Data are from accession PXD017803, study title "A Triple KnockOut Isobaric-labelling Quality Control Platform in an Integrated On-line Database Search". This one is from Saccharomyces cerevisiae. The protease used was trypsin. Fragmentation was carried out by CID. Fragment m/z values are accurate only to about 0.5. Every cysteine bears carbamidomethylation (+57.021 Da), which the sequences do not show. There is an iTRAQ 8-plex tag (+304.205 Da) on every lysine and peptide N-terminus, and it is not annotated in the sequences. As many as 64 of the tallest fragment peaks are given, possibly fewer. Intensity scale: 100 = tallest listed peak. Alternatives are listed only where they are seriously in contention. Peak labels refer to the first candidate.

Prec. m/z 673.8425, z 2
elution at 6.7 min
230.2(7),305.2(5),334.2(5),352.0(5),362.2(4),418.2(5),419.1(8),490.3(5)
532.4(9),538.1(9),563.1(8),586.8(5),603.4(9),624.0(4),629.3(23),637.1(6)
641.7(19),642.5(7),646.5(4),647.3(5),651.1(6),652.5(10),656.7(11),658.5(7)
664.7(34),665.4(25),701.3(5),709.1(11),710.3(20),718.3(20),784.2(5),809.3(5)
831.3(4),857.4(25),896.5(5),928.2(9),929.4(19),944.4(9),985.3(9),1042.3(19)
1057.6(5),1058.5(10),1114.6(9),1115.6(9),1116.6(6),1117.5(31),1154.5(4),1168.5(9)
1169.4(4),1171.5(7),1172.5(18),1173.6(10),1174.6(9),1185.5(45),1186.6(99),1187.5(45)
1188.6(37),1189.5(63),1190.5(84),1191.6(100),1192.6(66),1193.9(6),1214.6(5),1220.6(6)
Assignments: 490.3 (y4); 637.1 (y5 +F); 784.2 (y6 +F); 928.2 (y8 +GS); 985.3 (y9 +G); 362.2 (b1 +G); 419.1 (b2 +G); 563.1 (b4 +GS); 710.3 (b5 +F); 857.4 (b6 +F); 944.4 (b7 +S); 1058.5 (b8 +N); 1172.5 (b9 +N); 1154.5 (b9-H2O); 334.2 (a1); 664.7 (parent-H2O++); 1173.6 (b9 isotope)
Best hit: GGGSFFSNNR
Match probability: 0.90
Also possible: none found
Modifications: only the fixed ones | Monoisotopic mass: 1345.6682 Da | Cleavages seen: 8 of 9 | Protein match: ATP-dependent RNA helicase DED1 (DED1, P06634) | Location: 52-61 | Observed mass: 1345.670 Da | Residues whose order the peaks leave open: G3-S4